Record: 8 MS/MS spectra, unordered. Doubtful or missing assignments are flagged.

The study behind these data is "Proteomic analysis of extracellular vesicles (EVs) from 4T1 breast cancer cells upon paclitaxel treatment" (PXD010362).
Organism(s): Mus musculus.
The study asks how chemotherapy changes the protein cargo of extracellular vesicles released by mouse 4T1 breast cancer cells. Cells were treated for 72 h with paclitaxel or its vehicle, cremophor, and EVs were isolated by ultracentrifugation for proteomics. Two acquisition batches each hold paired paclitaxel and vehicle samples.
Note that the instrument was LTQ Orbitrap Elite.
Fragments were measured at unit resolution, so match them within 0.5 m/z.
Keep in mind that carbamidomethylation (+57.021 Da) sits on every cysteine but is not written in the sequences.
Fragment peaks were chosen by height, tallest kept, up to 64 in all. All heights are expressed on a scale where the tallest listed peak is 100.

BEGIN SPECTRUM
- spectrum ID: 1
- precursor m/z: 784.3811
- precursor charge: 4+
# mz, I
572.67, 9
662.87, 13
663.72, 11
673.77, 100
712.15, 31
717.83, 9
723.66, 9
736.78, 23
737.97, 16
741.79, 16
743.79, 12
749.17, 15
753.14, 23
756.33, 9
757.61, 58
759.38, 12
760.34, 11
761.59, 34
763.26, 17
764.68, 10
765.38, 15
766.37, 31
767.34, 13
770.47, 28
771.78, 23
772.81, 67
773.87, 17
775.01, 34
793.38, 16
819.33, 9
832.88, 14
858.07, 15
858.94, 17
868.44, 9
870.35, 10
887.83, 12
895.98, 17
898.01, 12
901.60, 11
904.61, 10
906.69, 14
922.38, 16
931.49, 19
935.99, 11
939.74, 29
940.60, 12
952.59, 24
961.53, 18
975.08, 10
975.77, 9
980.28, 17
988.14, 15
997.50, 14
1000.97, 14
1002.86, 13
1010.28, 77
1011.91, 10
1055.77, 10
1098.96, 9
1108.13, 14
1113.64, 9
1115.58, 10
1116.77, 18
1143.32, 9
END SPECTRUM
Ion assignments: -
Likeliest peptide: unassigned

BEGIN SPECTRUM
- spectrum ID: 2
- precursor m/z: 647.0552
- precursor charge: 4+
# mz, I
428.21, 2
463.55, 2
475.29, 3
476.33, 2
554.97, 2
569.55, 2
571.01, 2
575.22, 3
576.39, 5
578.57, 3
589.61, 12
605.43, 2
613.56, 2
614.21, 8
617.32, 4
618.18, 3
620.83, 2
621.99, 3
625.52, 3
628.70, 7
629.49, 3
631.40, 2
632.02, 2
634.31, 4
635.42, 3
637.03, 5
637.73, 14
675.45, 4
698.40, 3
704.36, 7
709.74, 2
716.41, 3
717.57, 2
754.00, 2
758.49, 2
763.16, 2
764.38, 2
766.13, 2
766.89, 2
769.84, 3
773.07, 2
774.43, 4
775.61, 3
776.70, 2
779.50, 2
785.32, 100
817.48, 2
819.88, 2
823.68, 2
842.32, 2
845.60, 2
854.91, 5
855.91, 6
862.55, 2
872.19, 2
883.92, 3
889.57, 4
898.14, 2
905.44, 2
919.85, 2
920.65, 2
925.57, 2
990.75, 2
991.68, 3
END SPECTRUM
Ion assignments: -
Likeliest peptide: no confident match

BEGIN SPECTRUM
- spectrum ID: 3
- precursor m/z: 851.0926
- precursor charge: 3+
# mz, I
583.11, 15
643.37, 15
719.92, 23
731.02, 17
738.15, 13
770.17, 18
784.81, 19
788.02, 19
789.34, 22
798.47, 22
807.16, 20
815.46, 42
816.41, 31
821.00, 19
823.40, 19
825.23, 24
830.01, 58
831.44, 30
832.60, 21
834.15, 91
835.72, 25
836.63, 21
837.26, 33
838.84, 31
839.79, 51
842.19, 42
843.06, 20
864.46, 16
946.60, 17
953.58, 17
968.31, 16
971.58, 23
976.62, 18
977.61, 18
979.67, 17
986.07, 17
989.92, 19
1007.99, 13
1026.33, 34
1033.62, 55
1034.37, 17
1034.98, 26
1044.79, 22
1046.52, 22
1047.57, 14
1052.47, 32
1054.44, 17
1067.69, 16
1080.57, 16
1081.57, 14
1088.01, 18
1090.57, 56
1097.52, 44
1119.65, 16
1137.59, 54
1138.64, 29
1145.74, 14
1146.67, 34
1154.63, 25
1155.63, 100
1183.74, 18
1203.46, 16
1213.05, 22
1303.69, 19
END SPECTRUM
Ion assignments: y20(2+) at 1155.63; b20-H3PO4(2+) at 1090.57; y14(2+) at 839.79; y10 at 1097.52; b7-H2O at 798.47; b17(2+) at 989.92; b9 at 1054.44
Likeliest peptide: [Acetyl]-QASEVKMGT[Phospho]ERDLLQLGGELVR
Estimated probability: 0.80
Alternative assignments: [Acetyl]-QAS[Phospho]EVKMGTERDLLQLGGELVR [0.15]

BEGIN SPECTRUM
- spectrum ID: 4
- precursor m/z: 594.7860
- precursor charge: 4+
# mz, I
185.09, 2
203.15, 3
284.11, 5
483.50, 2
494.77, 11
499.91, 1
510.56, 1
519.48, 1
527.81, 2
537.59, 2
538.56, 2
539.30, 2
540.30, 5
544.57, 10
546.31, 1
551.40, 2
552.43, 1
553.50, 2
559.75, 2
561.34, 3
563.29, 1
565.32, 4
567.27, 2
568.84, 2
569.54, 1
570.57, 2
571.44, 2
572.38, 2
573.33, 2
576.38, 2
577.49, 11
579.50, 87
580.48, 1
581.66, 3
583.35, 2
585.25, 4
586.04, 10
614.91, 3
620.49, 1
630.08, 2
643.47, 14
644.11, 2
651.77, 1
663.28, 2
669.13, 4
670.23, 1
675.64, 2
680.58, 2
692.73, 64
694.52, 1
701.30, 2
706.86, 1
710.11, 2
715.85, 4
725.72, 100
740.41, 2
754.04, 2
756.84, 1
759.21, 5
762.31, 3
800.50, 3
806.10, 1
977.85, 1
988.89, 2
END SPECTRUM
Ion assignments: -
Likeliest peptide: no peptide assigned

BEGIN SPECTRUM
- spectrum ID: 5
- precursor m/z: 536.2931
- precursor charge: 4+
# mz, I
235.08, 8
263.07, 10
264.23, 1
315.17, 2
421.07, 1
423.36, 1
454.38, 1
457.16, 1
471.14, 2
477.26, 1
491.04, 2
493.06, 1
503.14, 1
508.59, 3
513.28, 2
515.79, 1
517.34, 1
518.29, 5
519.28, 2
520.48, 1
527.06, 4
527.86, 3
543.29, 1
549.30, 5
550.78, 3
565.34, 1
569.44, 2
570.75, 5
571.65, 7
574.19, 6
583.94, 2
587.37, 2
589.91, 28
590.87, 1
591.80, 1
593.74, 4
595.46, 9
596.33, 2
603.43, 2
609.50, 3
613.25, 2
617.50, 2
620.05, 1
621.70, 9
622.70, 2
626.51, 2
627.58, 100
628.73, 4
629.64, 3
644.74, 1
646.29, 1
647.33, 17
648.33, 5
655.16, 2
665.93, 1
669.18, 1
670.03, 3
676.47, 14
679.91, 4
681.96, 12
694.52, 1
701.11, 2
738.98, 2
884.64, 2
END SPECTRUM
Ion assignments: -
Likeliest peptide: no peptide assigned

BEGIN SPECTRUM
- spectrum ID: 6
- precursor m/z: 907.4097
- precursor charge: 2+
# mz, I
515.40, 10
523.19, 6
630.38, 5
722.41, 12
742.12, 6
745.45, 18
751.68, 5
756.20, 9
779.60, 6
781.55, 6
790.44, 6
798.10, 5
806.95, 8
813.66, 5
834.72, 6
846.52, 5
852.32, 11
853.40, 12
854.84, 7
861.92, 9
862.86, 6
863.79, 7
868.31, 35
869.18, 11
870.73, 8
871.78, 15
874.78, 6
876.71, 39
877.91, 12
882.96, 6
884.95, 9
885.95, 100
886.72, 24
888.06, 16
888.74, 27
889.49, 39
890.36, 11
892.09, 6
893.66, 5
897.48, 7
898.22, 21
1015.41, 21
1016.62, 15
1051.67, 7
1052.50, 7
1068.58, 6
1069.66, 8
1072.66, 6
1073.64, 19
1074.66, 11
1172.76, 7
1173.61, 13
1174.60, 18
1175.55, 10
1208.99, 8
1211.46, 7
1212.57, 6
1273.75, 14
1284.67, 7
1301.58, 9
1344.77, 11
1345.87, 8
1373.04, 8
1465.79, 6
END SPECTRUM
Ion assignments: -
Likeliest peptide: unidentified

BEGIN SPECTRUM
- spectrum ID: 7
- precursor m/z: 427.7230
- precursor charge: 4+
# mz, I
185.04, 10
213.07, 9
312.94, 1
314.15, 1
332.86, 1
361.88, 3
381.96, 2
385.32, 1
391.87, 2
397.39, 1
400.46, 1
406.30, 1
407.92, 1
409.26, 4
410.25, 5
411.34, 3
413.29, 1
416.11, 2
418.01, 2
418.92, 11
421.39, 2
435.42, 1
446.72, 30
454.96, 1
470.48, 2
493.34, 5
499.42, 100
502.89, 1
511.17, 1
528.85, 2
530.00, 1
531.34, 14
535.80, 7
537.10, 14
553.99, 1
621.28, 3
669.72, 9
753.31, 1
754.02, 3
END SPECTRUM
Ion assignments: -
Likeliest peptide: no confident match

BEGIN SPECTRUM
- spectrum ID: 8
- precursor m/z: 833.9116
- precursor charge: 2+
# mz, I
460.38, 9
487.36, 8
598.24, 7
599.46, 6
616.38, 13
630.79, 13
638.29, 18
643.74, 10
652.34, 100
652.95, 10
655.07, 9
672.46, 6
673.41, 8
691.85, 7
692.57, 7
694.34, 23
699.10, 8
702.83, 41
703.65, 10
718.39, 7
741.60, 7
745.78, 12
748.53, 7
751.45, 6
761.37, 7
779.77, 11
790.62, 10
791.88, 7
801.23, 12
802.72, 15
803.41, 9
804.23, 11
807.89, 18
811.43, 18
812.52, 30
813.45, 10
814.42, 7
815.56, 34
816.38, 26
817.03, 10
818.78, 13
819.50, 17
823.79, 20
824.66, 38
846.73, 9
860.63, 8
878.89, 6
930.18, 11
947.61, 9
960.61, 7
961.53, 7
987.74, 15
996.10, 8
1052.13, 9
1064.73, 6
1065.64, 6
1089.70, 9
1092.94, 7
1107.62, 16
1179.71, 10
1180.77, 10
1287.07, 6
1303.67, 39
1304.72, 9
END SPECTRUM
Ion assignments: -
Likeliest peptide: no reliable match